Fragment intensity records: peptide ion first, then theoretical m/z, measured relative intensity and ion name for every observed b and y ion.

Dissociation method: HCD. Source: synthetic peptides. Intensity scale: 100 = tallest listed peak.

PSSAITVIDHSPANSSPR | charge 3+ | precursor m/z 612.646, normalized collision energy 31
175.119	53	y1
185.092	76	b2
272.172	69	y2
343.161	42	b4
359.204	13	y3
364.688	4	y7^2+
408.204	7	y8^2+
446.236	14	y4
456.245	31	b5
476.733	12	y9^2+
534.247	28	y10^2+
554.785	12	b11^2+
590.789	36	y11^2+
603.312	30	b12^2+
631.316	5	y6
640.323	16	y12^2+
656.361	11	b7
690.847	39	y13^2+
728.369	76	y7
747.389	33	y14^2+
769.445	2	b8
782.908	17	y15^2+
815.401	59	y8
826.424	28	y16^2+
869.940	100	y17^2+
884.472	5	b9
952.460	28	y9
1067.486	51	y10
1180.571	10	y11
1279.639	8	y12

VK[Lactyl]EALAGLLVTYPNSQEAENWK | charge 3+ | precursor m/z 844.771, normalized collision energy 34
147.113	36	y1
300.192	18	b2
333.192	10	y2
427.753	16	b8^2+
429.234	15	b3
447.235	18	y3
500.271	12	b4
576.278	9	y4
584.353	10	b11^2+
601.775	15	y10^2+
647.315	13	y5
684.393	10	b6
741.414	76	b7
854.498	76	b8
967.582	11	b9
991.448	11	y8
1202.544	100	y10
1365.607	12	y11

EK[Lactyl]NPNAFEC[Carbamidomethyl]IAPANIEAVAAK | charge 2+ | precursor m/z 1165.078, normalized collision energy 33
147.113	41	y1
330.166	30	b2
444.209	31	b3
459.293	24	y5
815.462	100	y8
983.552	97	y10
1054.589	70	y11
1327.704	19	y13

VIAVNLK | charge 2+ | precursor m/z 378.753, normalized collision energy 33
147.113	29	y1
213.160	19	b2
260.197	37	y2
284.197	8	b3
329.218	6	y6^2+
374.240	59	y3
473.308	24	y4
544.345	100	y5
657.429	21	y6

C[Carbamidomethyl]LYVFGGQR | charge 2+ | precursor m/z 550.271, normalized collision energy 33
175.119	19	y1
274.122	40	b2
360.199	3	y3
417.220	18	y4
437.185	27	b3
564.289	61	y5
663.357	50	y6
826.421	100	y7
939.505	6	y8

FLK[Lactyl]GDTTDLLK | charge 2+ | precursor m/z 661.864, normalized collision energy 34
147.113	25	y1
260.197	18	y2
261.160	13	b2
295.181	3	y5^2+
373.281	12	y3
461.276	20	b3
488.308	9	y4
531.787	16	y9^2+
588.330	5	y10^2+
589.356	7	y5
690.403	18	y6
734.372	4	b6
805.430	18	y7
862.452	100	y8
1062.568	75	y9
1175.652	5	y10

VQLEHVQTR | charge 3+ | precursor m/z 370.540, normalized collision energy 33
175.119	32	y1
228.134	12	b2
252.150	1	y4^2+
276.167	18	y2
320.680	65	y5^2+
341.218	1	b3
385.201	6	y6^2+
404.225	68	y3
441.743	5	y7^2+
468.251	2	b8^2+
503.294	100	y4
607.320	2	b5
640.353	59	y5
769.395	37	y6
882.479	4	y7

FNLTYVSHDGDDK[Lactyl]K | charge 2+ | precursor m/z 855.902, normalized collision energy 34
147.113	19	y1
262.119	100	b2
347.229	45	y2
375.203	16	b3
462.256	10	y3
476.250	9	b4
487.215	4	y8^2+
536.749	3	y9^2+
577.283	5	y4
618.281	6	y10^2+
634.304	19	y5
668.804	12	y11^2+
725.346	11	y12^2+
749.331	23	y6
782.368	5	y13^2+
886.390	29	y7
973.422	69	y8
1072.491	56	y9
1235.554	43	y10
1249.548	4	b11
1336.602	46	y11
1364.575	12	b12
1449.686	15	y12

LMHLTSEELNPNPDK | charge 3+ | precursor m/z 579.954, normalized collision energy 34
147.113	23	y1
245.132	2	b2
262.140	11	y2
285.648	19	y5^2+
342.181	1	b6^2+
342.669	1	y6^2+
359.193	85	y3
382.191	35	b3
406.702	3	b7^2+
471.223	4	b8^2+
473.235	16	y4
495.275	18	b4
570.288	100	y5
571.770	19	y10^2+
596.323	14	b5
683.354	7	b6
684.331	33	y6
797.415	12	y7
812.397	19	b7
926.458	4	y8
941.440	49	b8
1054.524	13	b9
1168.567	3	b10

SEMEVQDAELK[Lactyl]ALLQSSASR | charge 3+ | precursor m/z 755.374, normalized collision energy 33
175.119	13	y1
217.082	38	b2
262.151	10	y2
333.188	12	y3
348.122	15	b3
420.220	23	y4
477.165	24	b4
507.252	68	y5
576.233	8	b5
635.311	93	y6
666.803	3	b11^2+
704.292	7	b6
748.395	100	y7
819.319	7	b7
861.479	70	y8
890.356	8	b8
932.516	97	y9
1019.399	13	b9
1132.483	21	b10
1132.632	32	y10
1245.716	11	y11
1332.599	4	b11
1374.759	6	y12
1403.636	5	b12
1445.796	4	y13

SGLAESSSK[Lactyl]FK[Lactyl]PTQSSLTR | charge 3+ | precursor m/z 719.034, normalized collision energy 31
145.061	2	b2
175.119	24	y1
238.645	1	y4^2+
258.145	23	b3
276.167	2	y2
329.182	7	b4
346.190	1	y6^2+
389.251	2	y3
396.714	1	y7^2+
445.241	22	y8^2+
458.225	11	b5
476.283	8	y4
545.257	4	b6
545.299	5	y9^2+
563.315	16	y5
618.833	1	y10^2+
632.289	1	b7
691.373	11	y6
732.864	2	b13^2+
792.421	14	y7
889.474	100	y8
913.960	1	y15^2+
919.437	7	b9
1066.505	8	b10
1089.590	11	y9
1236.658	5	y10
1266.621	1	b11
1436.774	1	y11

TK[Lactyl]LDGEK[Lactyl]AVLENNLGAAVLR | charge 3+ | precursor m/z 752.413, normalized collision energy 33
175.119	32	y1
288.203	18	y2
302.171	33	b2
387.271	9	y3
415.255	16	b3
458.309	15	y4
458.735	36	b7^2+
494.253	16	b8^2+
529.346	11	y5
530.282	12	b4
586.367	100	y6
699.451	34	y7
716.346	19	b6
813.494	22	y8
916.462	18	b7
927.537	52	y9
987.499	32	b8
1056.580	56	y10
1086.568	15	b9
1169.664	49	y11
1268.732	9	y12

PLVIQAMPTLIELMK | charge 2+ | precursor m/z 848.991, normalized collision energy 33
147.113	4	y1
211.144	100	b2
278.153	8	y2
310.213	72	b3
391.237	8	y3
423.297	11	b4
472.778	2	y8^2+
520.280	14	y4
538.298	1	y9^2+
551.355	6	b5
622.392	11	b6
633.364	8	y5
746.448	5	y6
753.433	6	b7
847.496	2	y7
944.549	47	y8
951.533	2	b9
1064.617	3	b10
1075.589	20	y9
1146.626	28	y10
1274.685	20	y11
1387.769	23	y12
1486.837	6	y13
1599.921	1	y14

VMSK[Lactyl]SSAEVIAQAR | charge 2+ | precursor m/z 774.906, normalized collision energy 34
175.119	19	y1
231.116	16	b2
246.156	5	y2
318.148	3	b3
374.215	7	y3
382.186	1	b7^2+
445.252	18	y4
516.278	2	y10^2+
558.336	20	y5
657.404	20	y6
786.447	23	y7
857.484	26	y8
944.516	48	y9
1031.548	100	y10
1231.664	13	y11
1318.696	40	y12
1449.737	2	y13